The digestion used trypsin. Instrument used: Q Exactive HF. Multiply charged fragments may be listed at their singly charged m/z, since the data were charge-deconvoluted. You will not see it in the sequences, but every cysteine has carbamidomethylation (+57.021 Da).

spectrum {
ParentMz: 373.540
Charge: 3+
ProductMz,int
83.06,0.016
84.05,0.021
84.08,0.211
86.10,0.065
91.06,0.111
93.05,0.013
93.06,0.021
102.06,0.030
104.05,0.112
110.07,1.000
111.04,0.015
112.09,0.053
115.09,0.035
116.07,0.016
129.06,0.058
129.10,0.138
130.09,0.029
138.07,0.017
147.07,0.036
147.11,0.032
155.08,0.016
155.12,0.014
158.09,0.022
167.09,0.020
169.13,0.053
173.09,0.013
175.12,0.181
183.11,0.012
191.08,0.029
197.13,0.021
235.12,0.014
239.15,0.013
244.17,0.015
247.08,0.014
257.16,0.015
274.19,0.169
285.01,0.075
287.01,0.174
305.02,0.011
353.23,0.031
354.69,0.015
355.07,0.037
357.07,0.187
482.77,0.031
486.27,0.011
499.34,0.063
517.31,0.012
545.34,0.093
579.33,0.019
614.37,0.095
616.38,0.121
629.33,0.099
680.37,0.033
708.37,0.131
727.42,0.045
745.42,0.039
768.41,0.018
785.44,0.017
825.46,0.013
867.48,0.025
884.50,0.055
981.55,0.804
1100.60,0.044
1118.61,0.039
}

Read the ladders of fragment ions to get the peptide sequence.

With a charge of 3+, the precursor at m/z 373.540 amounts to 1117.598 Da as a neutral molecule.

y-ion series, C-terminus onward, starting at 19.018 (water plus a proton):
y1 175.12: +156.10 = R
y2 274.19: +99.07 = V
y? 629.33: +355.14 = an unread stretch
y? 785.44: +156.11 = R
y? 884.50: +99.06 = V
y? 981.55: +97.05 = P
Remaining mass between the last y ion and MH+: 137.06 = H

So far the sequence reads HPVR[355.14 Da]VR, with masses in place of the unread parts.

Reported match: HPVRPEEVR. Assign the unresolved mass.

The gap of 355.14 is PEE, calculated 355.138.
Calculated mass 1117.599 Da; observed 1117.598 Da.

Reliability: 99%
Ions assigned: 84.05 [Imm-E-H2O] | 102.06 [Imm-E] | 110.07 [Imm-H] | 112.09 [Imm-R-NH3] | 158.09 [y1-NH3] | 169.13 [internal PV-CO] | 175.12 [y1] | 197.13 [internal PV] | 235.12 [b2] | 257.16 [y2-NH3] | 274.19 [y2] | 353.23 [internal PVR] | 482.77 [y8-NH3(2+)] | 579.33 [internal PVRPE] | 629.33 [y5] | 708.37 [internal PVRPEE] | 768.41 [y6-NH3] | 785.44 [y6] | 867.48 [y7-NH3] | 884.50 [y7] | 981.55 [y8] | 1118.61 [precursor]